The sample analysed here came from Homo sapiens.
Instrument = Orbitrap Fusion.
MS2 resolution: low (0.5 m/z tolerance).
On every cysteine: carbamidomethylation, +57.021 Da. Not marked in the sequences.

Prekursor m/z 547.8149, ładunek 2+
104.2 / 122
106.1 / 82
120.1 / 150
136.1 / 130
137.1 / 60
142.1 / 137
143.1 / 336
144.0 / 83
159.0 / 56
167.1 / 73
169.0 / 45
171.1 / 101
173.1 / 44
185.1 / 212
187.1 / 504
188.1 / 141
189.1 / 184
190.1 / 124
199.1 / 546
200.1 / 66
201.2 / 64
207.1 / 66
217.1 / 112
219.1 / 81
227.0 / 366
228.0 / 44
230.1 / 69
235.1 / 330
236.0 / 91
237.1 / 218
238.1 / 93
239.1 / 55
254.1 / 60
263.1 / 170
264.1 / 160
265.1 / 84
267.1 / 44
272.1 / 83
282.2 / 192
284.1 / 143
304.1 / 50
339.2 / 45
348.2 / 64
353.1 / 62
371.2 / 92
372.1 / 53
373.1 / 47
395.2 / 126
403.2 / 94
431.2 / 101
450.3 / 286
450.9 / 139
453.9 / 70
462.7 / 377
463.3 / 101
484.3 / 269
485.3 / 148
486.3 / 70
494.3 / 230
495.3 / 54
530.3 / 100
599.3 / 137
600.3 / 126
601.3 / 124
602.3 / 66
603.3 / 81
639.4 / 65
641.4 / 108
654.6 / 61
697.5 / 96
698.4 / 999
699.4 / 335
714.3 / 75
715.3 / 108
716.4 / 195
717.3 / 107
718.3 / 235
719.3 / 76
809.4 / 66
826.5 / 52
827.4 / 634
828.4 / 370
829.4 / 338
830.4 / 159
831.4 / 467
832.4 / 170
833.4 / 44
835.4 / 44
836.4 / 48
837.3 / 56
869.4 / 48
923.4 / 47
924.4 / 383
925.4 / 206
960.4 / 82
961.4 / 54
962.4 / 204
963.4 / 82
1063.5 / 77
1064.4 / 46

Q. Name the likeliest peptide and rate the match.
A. AVPEGFVIPR(+10) [99%]

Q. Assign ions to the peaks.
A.
- y1, 185.1
- y2, 282.2
- y3, 395.2
- y4, 494.3
- y5, 641.4
- y6, 698.4
- y7, 827.4
- y8, 924.4
- y8++, 462.7
- b2, 171.1
- y1-H2O, 167.1
- y7-H2O, 809.4
- a2, 143.1
- imm. F, 120.1
- y4 iso1, 495.3
- y6 iso1, 699.4
- y7 iso1, 828.4
- y8 iso1, 925.4

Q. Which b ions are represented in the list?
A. b2.

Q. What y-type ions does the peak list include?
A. y1, y2, y3, y4, y5, y6, y7 and y8.

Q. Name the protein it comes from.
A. Nicotinamide phosphoribosyltransferase (NAMPT, P43490), residues 118 to 127.

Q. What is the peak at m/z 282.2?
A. m/z 282.2 = y2; the last 2 residues (PR), charge 1+.